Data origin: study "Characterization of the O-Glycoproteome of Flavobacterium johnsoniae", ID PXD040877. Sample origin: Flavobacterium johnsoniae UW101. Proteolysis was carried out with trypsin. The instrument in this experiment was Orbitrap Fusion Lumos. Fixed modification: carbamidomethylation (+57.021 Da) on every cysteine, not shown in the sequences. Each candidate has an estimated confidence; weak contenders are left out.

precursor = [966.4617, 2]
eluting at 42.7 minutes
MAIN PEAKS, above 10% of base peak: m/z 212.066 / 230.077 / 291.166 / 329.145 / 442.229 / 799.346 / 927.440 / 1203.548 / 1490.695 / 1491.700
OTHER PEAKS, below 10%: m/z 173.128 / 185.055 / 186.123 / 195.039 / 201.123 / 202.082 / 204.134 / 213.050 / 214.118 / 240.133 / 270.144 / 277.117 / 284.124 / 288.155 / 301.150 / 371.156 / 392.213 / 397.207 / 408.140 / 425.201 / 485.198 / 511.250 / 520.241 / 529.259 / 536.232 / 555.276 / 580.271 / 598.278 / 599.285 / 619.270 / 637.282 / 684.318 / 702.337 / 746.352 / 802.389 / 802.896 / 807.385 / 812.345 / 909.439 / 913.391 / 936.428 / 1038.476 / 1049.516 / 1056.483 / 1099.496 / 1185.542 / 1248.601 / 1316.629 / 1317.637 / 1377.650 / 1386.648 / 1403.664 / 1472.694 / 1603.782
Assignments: y2 +GK at 204.134; y3 +S at 291.166; y4 +T at 392.213; y5 +Y at 555.276; y6 +E at 684.318; y7 +D at 799.346; y8 +K at 927.440; y9 +E at 1056.483; y10 +F at 1203.548; y11 +I at 1316.629; y12 +S at 1403.664; y12^2 at 702.337; y13 +S at 1490.695; y14 +L at 1603.782; y14^2 at 802.389; b2 +DN at 230.077; b3 +V at 329.145; b4 +L at 442.229; b5 +S at 529.259; b11 at 1248.601; b12 +E at 1377.650; y2-H2O at 186.123; y9-H2O at 1038.476; y10-H2O at 1185.542; y12-NH3 at 1386.648; y13-H2O at 1472.694; b2-H2O at 212.066; b2-NH3 at 213.050; b4-NH3 at 425.201; b5-H2O at 511.250; b6-H2O at 598.278; a2 at 202.082; a3 at 301.150; internal LS-CO at 173.128; internal LS at 201.123; internal NV at 214.118; internal LSS-H2O at 270.144; internal FE at 277.117; internal LSS at 288.155; internal DEY at 408.140; internal FEKD at 520.241; internal KDEY at 536.232; y14^2 M+1 at 802.896; y11 M+1 at 1317.637; y13 M+1 at 1491.700
Possible sequences: {"DNVLSSIFEKDEYTSGK": "confident"}
Modified residues: none
Calculated mass: 1930.9160 Da
Mass error: -3.7 ppm
Bonds covered: 14 of 16
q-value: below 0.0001
Protein's organism: Flavobacterium johnsoniae
Precursor neutral mass: 1930.909 Da
Residues the ladder does not order: D1-N2, G16-K17